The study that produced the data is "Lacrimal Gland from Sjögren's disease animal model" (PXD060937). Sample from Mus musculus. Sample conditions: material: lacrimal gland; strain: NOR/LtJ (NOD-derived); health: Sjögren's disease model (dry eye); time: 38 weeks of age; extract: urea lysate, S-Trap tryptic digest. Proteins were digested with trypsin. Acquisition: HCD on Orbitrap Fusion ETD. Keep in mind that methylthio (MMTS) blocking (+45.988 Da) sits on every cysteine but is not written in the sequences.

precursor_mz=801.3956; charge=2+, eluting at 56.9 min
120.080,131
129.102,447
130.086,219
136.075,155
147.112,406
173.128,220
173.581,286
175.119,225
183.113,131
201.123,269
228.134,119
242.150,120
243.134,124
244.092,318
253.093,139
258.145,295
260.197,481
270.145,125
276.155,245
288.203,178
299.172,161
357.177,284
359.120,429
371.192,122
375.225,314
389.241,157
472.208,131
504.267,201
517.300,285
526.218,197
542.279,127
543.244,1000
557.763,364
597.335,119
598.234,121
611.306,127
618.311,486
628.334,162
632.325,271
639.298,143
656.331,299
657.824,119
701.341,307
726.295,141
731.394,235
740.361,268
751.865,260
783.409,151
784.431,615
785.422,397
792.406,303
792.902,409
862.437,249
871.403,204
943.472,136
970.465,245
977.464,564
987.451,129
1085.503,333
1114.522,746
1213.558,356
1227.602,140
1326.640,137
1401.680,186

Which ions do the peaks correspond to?
147.112 → y1+
276.155 → y2+
389.241 → y3+
517.300 → y4+
632.325 → y5+
731.394 → y6+
862.437 → y7+
977.464 → y8+
1114.522 → y9+
557.763 → y9++
1227.602 → y10+
657.824 → y11++
1401.680 → y12+
701.341 → y12++
751.865 → y13++
201.123 → b2+
740.361 → b7+
871.403 → b8+
970.465 → b9+
1085.503 → b10+
1213.558 → b11+
1326.640 → b12+
129.102 → y1-H2O+
130.086 → y1-NH3+
258.145 → y2-H2O+
183.113 → b2-H2O+
270.145 → b3-H2O+
357.177 → b4-H2O+
173.128 → a2+
242.150 → internal-QL
243.134 → internal-LE
244.092 → internal-DQ
253.093 → internal-HD
371.192 → internal-QLE

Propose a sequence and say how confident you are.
{"VTSSLHDMVDQLEK": "very high"}

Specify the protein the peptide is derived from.
Neuroblastoma amplified sequence (Nbas, E9Q411), residues 1028 to 1041.